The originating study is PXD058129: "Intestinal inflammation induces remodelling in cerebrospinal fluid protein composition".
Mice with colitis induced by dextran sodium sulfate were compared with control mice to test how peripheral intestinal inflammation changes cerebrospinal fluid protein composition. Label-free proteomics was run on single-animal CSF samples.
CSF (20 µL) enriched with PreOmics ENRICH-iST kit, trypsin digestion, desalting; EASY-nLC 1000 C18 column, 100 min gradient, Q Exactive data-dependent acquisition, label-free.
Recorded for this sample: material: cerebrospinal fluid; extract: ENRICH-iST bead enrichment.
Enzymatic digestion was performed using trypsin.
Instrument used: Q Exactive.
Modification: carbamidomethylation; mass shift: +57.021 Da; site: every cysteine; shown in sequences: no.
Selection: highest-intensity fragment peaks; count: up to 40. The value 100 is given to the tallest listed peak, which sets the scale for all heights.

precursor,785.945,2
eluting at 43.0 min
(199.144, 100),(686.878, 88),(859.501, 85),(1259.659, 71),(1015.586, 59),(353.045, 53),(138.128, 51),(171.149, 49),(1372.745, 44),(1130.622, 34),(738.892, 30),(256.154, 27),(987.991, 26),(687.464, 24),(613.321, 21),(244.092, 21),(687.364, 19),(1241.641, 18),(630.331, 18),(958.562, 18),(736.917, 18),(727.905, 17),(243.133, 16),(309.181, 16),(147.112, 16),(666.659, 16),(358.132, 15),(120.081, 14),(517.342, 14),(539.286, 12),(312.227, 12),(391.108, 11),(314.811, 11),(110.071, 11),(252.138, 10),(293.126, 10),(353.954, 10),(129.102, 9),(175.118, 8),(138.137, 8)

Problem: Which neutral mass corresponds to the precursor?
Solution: The m/z less the proton mass (1.00728), all multiplied by 2, is 1569.875 Da.

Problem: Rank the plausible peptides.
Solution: VVIEDGVGDAVLTRK, 99%

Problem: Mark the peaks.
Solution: 147.112 (y1+), 517.342 (y4+), 687.464 (y6+), 859.501 (y8+), 958.562 (y9+), 1015.586 (y10+), 1130.622 (y11+), 1259.659 (y12+), 630.331 (y12++), 1372.745 (y13+), 686.878 (y13++), 199.144 (b2+), 312.227 (b3+), 613.321 (b6+), 129.102 (y1-H2O+), 1241.641 (y12-H2O+), 727.905 (y14-NH3++), 171.149 (a2+), 243.133 (internal IE), 244.092 (internal GDA)

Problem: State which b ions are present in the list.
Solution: b2, b3 and b6.

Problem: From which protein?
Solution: Complement C3 (C3, P01027), residues 292 to 306.

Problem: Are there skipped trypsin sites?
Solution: Total missed: 1 (after R14).

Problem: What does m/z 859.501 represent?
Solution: The identity of the m/z 859.501 peak is y8+: the last 8 residues (GDAVLTRK), charge 1+.